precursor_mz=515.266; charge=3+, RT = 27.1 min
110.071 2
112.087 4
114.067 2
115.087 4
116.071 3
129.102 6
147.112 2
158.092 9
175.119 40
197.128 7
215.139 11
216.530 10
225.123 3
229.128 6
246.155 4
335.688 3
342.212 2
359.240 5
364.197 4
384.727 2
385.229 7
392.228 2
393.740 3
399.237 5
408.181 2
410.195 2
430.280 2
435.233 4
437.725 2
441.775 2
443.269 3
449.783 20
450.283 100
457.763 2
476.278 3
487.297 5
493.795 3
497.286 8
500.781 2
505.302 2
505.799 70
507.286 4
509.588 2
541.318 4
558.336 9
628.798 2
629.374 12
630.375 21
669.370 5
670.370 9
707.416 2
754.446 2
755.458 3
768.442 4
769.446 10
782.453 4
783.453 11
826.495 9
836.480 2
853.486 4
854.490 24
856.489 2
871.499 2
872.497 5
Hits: {"REEEDREVAAAIR": "90%"}
Mods: none; Protein: E3 ubiquitin-protein ligase ZNF598 (Znf598, Q80YR4); Taxon: Mus musculus; Residues whose order the peaks leave open: R1-E4, E7-A9
Peaks accounted for:
175.12: y1+ +R
359.24: y3+ +AI
430.28: y4+ +A
443.27: y8++
500.78: y9++ +D
408.18: b6++
628.80: b11++
158.09: y1-NH3+
342.21: y3-NH3+
509.59: prec-NH3+++
112.09: immonium R-NH3
Probable co-eluting peptide: ELRAAQLAR (2+), giving y2+ 246.16, b3+ 399.24, y4+ 487.30, y5+ 558.34, y6+ 629.37, b6+ 669.37, b7+ 782.45, b8+ 853.49

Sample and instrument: Organism: Mus musculus. The sample: strain: NRAS-mutated mouse melanoma cells; material: cultured melanoma cells; medium: HAM F-12 with 10% fetal bovine serum; extract: anti-ARAF immunoprecipitation, on-bead tryptic digest. Protease used: trypsin. Instrument: Q Exactive HF-X, HCD.